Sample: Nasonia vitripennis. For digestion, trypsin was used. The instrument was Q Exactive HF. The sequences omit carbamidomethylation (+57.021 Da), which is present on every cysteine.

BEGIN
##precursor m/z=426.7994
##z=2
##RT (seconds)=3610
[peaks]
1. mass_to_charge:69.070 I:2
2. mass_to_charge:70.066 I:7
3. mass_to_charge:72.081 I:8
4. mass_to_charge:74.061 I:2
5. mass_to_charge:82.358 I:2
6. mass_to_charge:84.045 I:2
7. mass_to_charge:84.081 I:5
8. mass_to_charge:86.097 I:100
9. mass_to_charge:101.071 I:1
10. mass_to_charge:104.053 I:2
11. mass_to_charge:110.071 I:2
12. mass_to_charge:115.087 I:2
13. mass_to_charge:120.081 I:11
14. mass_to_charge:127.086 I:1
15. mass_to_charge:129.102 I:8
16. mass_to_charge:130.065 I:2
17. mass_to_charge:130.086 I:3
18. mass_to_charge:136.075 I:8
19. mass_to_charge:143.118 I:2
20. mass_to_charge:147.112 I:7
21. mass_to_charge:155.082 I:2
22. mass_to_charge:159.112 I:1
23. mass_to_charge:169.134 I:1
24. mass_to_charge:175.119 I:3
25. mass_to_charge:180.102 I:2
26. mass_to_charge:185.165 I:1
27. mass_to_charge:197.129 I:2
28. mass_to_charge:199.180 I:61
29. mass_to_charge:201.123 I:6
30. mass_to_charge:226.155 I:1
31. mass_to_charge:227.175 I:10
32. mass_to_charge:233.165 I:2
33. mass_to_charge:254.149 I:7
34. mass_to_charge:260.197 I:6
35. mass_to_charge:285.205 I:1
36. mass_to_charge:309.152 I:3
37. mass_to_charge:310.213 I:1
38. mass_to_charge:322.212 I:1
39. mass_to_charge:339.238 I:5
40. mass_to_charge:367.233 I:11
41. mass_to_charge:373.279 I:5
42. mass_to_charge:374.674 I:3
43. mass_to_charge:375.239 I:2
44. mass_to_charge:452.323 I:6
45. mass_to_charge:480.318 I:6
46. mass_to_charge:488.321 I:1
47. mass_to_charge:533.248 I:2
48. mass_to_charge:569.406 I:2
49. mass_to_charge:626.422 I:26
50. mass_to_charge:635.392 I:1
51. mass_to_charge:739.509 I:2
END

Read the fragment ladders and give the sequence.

Neutral mass 851.584 Da (precursor m/z 426.7994, 2+).

y series, read from the C-terminus, starting from water plus a proton (19.018):
y1 147.112: +128.094 = K
y2 260.197: +113.085 = L/I
y3 373.279: +113.082 = L/I
y5 569.406: +196.127 = a gap that fits P + V (order open)
y6 626.422: +57.016 = G
y7 739.509: +113.087 = L/I
Taking the last y ion from MH+ leaves 113.08 = L/I

b ladder, read from the N-terminal end, beginning with a proton (1.007):
b2 227.175: +226.168 = perhaps L/I + L/I
b? 480.318: +253.143 = a gap that fits P + R (order open)
Step from the last b ion to MH+ less water: 354.26 = a gap of unknown composition

Reading, N- to C-terminus: LLG[196.127]LLK (unresolved stretches are given as masses). Read L as L or I.

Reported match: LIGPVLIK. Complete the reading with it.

Gap 196.127 -> PV (196.121)
The peptide's calculated mass is 851.584 Da.

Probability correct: 0.99
Peak assignments: 70.07 -> P immonium; 72.08 -> V immonium; 84.08 -> K-NH3 immonium; 86.10 -> L/I immonium; 127.09 -> int(GP-CO); 129.10 -> y1-H2O; 130.09 -> y1-NH3; 147.11 -> y1; 155.08 -> int(GP); 169.13 -> int(PV-CO); 197.13 -> int(PV); 199.18 -> a2; 227.18 -> b2; 254.15 -> int(GPV); 260.20 -> y2; 285.21 -> y5++; 310.21 -> int(PVL); 367.23 -> int(IGPV); 373.28 -> y3; 452.32 -> a5; 480.32 -> b5; 569.41 -> y5; 626.42 -> y6; 739.51 -> y7